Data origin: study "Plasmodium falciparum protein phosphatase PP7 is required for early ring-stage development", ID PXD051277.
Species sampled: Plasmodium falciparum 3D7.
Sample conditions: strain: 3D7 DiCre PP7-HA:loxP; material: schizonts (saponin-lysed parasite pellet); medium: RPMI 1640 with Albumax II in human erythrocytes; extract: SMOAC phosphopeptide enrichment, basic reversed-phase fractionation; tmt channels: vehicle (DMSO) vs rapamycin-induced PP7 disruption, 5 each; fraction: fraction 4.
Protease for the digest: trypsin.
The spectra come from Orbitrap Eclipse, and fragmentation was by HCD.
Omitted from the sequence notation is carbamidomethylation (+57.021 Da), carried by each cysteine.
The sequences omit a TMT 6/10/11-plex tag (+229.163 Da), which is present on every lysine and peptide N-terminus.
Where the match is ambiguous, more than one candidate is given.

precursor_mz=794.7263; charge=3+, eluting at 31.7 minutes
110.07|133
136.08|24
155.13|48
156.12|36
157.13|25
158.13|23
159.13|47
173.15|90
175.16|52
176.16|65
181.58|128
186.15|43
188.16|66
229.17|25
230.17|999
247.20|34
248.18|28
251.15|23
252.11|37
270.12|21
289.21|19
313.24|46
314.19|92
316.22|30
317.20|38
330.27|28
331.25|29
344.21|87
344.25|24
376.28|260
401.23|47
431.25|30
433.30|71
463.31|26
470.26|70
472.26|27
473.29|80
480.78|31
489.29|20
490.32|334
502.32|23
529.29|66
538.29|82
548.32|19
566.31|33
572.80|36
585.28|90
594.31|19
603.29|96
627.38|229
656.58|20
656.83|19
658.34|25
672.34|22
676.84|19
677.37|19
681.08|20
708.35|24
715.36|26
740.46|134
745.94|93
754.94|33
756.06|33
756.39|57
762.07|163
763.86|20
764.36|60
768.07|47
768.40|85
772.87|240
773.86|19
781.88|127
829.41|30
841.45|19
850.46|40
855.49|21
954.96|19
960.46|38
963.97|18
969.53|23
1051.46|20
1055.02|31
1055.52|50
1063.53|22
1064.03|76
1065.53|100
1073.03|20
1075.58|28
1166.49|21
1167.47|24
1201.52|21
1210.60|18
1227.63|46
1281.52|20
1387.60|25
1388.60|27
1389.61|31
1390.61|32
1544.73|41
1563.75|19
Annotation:
  376.28 y1
  490.32 y2
  627.38 y3
  314.19 y3^2
  740.46 y4
  855.49 y5
  969.53 y6
  344.21 b1
  401.23 b2
  603.29 b4
  480.78 b5^2
  1075.58 b6
  538.29 b6^2
  473.29 y2-NH3
  841.45 y11-H3PO4^2
  470.26 b3-H2O
  585.28 b4-H2O
  472.26 b5-NH3^2
  529.29 b6-H2O^2
  572.80 b7-H3PO4^2
  658.34 b9-H3PO4^2
  715.36 b10-H3PO4^2
  1544.73 b11-H3PO4
  772.87 b11-H3PO4^2
  829.41 b12-H3PO4^2
  954.96 b14-H3PO4^2
  316.22 a1
  762.07 precursor-H3PO4^3
  251.15 internal IH
  252.11 internal HN
  110.07 immonium H
  230.17 cleaved tag
Proposed peptides:
1. NGSDKDS(+79.97)GNNDIHNK (probable)
2. NGS(+79.97)DKDSGNNDIHNK (outside chance)
PTMs: phosphorylation on S7
Molecular formula: C86[13C]12H160N26[15N]3O37P
Calculated mass: 2381.1581 Da
Precursor mass error: -0.4 ppm
Backbone bonds with an ion: 11 of 14
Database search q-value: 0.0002
Order not shown by the fragments: S3-D4, S7-N9